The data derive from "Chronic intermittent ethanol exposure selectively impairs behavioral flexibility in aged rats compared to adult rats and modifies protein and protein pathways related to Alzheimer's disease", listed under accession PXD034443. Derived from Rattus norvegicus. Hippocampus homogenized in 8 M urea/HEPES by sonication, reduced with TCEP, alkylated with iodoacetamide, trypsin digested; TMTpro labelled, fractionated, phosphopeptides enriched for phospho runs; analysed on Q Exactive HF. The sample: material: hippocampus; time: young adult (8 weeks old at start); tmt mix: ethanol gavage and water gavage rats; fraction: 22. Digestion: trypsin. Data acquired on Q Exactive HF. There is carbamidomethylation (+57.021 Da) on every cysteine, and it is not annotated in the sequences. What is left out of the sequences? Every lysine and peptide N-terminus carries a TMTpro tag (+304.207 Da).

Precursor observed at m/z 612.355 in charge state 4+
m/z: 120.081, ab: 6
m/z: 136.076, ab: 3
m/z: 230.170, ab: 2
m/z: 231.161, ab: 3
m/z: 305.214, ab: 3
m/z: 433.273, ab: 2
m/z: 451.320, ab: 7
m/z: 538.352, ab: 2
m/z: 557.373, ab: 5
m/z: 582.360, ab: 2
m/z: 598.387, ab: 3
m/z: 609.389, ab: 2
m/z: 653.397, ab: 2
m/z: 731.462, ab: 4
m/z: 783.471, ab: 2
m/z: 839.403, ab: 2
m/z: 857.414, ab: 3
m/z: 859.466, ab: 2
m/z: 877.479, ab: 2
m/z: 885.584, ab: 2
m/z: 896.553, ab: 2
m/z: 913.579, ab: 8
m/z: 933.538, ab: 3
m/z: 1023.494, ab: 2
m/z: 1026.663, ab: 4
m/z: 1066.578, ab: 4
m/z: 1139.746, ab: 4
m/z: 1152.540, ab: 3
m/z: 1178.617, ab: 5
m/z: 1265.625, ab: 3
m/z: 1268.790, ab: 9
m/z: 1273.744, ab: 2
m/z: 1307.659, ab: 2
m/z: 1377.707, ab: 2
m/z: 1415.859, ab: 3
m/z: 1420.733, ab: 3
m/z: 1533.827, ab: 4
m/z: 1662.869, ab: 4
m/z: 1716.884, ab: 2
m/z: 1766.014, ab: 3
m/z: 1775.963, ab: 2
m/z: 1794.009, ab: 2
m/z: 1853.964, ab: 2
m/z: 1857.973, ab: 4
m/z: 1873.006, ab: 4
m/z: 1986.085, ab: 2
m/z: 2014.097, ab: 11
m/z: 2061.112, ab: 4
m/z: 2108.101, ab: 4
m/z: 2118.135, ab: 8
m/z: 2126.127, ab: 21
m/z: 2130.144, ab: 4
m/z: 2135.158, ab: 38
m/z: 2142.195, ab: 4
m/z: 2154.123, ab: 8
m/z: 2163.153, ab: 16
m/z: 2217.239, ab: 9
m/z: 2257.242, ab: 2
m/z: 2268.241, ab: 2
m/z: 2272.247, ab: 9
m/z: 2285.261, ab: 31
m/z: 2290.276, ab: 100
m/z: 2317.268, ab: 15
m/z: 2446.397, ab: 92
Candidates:
1. RLPLEILEFVQEAMK and a sodium ion in place of a proton (+21.982 Da), position not fixed by the fragments: 0.90
Protein: 1-phosphatidylinositol 4,5-bisphosphate phosphodiesterase beta-1 (Plcb1, P10687)
Organism: Rattus norvegicus
Measured neutral mass: 2445.391 Da
Peak assignments: 451.320 -> y1, 582.360 -> y2, 653.397 -> y3, 1178.617 -> y7, 1307.659 -> y8, 1420.733 -> y9, 1533.827 -> y10, 1662.869 -> y11, 1775.963 -> y12, 1873.006 -> y13, 1986.085 -> y14, 231.161 -> b1^2, 913.579 -> b5, 1026.663 -> b6, 1139.746 -> b7, 1268.790 -> b8, 1415.859 -> b9, 1794.009 -> b12, 557.373 -> b2-NH3, 896.553 -> b5-NH3, 885.584 -> a5, 1766.014 -> a12, 2446.397 -> p, 120.081 -> Imm-F, 305.214 -> whole tag